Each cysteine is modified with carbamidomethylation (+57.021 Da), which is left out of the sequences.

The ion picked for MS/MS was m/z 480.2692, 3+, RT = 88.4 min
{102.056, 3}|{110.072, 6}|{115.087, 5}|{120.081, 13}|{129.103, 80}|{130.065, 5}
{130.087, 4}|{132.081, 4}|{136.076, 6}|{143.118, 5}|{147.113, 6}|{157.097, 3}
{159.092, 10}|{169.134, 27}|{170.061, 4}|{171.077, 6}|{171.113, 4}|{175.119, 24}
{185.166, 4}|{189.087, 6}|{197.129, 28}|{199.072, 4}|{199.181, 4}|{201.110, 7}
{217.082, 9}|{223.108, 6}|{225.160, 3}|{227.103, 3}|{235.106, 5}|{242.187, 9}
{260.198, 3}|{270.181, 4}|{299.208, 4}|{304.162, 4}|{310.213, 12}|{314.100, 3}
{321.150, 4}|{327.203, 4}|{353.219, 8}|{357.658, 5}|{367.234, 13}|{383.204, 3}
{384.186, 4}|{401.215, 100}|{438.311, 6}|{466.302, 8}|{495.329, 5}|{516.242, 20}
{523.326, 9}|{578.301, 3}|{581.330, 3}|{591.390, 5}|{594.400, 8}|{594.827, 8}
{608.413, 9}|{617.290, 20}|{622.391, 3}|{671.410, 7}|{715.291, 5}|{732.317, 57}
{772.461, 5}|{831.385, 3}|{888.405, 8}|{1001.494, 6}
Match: LKPVIGVN(deam)TDPER, 98%
Molecular formula: C63H107N17O21
Calculated mass: 1437.7827 Da
Precursor error: +2.1 ppm
Share of listed intensity explained: 76%
Residues whose order the peaks leave open: L1-K2, P3-V4
Annotation:
{102.056, 3} = imm(E)|{110.072, 6} = n/a|{115.087, 5} = n/a|{120.081, 13} = n/a|{129.103, 80} = internal GV-CO|{130.065, 5} = n/a
{130.087, 4} = n/a|{132.081, 4} = n/a|{136.076, 6} = n/a|{143.118, 5} = internal IG-CO|{147.113, 6} = n/a|{157.097, 3} = internal GV
{159.092, 10} = n/a|{169.134, 27} = internal PV-CO|{170.061, 4} = n/a|{171.077, 6} = n/a|{171.113, 4} = internal IG|{175.119, 24} = y1
{185.166, 4} = n/a|{189.087, 6} = internal N(deam)T-CO|{197.129, 28} = internal PV|{199.072, 4} = internal N(deam)T-H2O|{199.181, 4} = n/a|{201.110, 7} = y3^2
{217.082, 9} = internal N(deam)T|{223.108, 6} = n/a|{225.160, 3} = b2-NH3|{227.103, 3} = internal PE|{235.106, 5} = n/a|{242.187, 9} = b2
{260.198, 3} = n/a|{270.181, 4} = internal VIG|{299.208, 4} = n/a|{304.162, 4} = y2|{310.213, 12} = internal PVI|{314.100, 3} = n/a
{321.150, 4} = n/a|{327.203, 4} = n/a|{353.219, 8} = n/a|{357.658, 5} = y6-H2O^2|{367.234, 13} = internal PVIG|{383.204, 3} = y3-H2O
{384.186, 4} = y3-NH3|{401.215, 100} = y3|{438.311, 6} = b4|{466.302, 8} = internal PVIGV|{495.329, 5} = n/a|{516.242, 20} = y4
{523.326, 9} = n/a|{578.301, 3} = n/a|{581.330, 3} = internal PVIGVN(deam)|{591.390, 5} = b6-NH3|{594.400, 8} = n/a|{594.827, 8} = n/a
{608.413, 9} = b6|{617.290, 20} = y5|{622.391, 3} = n/a|{671.410, 7} = n/a|{715.291, 5} = y6-NH3|{732.317, 57} = y6
{772.461, 5} = n/a|{831.385, 3} = y7|{888.405, 8} = y8|{1001.494, 6} = y9

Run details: The sample was obtained from Homo sapiens. enzyme=trypsin. Fragmentation type: HCD.